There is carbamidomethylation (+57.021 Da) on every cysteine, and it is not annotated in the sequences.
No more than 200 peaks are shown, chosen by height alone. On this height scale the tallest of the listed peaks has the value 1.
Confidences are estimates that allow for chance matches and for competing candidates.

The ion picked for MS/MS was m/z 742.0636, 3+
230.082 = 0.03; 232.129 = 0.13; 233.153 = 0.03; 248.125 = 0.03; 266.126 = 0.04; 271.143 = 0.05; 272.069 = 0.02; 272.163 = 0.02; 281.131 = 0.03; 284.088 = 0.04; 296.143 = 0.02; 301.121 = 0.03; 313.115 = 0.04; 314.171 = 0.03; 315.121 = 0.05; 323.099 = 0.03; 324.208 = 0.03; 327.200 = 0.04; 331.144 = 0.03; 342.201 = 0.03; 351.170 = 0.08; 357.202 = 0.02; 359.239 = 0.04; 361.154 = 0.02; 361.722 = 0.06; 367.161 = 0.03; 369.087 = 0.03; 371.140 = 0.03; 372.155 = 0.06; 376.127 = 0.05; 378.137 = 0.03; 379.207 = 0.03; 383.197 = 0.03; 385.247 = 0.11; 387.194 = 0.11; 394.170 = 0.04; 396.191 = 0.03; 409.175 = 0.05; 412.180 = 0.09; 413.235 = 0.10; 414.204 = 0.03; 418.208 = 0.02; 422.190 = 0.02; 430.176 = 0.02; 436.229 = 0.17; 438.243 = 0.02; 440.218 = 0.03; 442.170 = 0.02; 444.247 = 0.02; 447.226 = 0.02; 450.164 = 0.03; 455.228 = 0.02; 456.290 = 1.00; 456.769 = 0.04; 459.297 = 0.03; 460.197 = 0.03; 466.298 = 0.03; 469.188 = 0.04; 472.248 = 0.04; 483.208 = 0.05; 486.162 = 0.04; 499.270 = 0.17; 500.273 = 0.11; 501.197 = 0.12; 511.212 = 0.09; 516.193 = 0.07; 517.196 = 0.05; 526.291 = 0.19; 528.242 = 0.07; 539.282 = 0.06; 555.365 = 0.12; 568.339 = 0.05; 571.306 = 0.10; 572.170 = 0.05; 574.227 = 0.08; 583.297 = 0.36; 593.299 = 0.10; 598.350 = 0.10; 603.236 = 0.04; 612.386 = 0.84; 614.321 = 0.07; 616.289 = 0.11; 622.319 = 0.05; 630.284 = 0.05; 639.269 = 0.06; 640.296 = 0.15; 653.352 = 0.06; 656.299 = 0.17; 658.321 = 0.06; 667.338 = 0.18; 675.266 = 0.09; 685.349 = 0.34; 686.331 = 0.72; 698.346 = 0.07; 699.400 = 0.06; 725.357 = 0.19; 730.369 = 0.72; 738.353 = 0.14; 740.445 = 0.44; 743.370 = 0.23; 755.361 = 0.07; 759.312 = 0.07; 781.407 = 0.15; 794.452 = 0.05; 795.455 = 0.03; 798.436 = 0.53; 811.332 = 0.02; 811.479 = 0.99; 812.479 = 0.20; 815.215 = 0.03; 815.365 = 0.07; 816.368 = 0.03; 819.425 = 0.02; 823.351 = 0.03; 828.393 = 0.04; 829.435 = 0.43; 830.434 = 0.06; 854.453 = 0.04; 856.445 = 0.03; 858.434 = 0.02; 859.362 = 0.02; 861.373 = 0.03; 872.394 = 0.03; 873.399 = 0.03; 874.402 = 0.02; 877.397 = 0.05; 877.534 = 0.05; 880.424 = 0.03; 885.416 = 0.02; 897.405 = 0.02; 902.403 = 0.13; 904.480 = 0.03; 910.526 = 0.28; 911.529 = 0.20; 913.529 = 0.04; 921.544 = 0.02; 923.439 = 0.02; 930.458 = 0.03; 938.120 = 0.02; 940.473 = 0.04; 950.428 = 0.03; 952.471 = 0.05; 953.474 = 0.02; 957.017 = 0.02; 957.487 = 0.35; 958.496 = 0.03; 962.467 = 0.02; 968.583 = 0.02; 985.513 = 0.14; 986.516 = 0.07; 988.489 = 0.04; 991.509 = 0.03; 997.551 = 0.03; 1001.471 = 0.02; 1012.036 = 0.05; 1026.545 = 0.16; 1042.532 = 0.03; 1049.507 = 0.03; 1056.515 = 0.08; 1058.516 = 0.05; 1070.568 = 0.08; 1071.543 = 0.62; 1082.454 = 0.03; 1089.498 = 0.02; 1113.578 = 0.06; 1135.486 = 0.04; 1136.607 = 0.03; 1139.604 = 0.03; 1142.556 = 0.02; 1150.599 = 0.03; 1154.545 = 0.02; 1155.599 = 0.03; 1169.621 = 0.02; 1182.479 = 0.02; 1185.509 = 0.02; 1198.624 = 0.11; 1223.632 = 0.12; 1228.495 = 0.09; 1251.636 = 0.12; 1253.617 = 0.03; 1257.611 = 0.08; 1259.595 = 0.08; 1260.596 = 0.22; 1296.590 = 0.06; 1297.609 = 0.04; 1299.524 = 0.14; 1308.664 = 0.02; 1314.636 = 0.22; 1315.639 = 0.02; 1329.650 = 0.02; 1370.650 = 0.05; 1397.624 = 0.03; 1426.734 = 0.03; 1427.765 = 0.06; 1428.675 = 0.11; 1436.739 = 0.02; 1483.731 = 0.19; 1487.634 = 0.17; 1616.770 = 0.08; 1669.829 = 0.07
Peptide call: LAEVSANIIDQCVAQGVPLAR
Probability: 99%
Modified residues: only the fixed ones | Calculated mass: 2223.1682 Da | Cleavages seen: 14 of 20 | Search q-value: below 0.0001 | Order taken from the database: L1-E3, S5-A6, I9-D10, L19-R21
What each peak is:
b3 314.171
int CVA 331.144
int IID 342.201
y3 359.239
a4 385.247
b4 413.235
y4 456.290
y5 555.365
b6 571.306
y6 612.386
b7-H2O 667.338
b7 685.349
y7 740.445
b8-NH3 781.407
y8-NH3 794.452
y8-NH3 iso1 795.455
b8 798.436
y8 811.479
y8 iso1 812.479
y16-NH3++ 854.453
y19-NH3++ 1012.036
b10 1026.545
y10 1070.568
b11-H2O 1136.607
y11 1198.624
b12-NH3 1297.609
b12 1314.636
b12 iso1 1315.639
y13 1426.734
b16 1669.829
Probable second peptide in the scan: GVADANQVFFGFGR, charge 2, m/z 742.87; its peaks: y3 379.207, y4 436.229, b6 528.242, y5 583.297, b7 656.299, y6 730.369, y7 829.435, y8 957.487, b10 1049.507, y9 1071.543

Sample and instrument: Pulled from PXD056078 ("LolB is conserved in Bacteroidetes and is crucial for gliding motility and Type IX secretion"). Sample source (organism): Flavobacterium johnsoniae. Outer membrane fractions of Flavobacterium johnsoniae wild type and lolA1 or lolB1 deletion strains grown in rich CYE medium were compared by label-free proteomics. The aim was to see which outer membrane proteins and lipoproteins, especially gliding and Type IX secretion components, depend on LolA1 and LolB1. The digest was prepared with trypsin. Acquisition instrument: timsTOF Pro.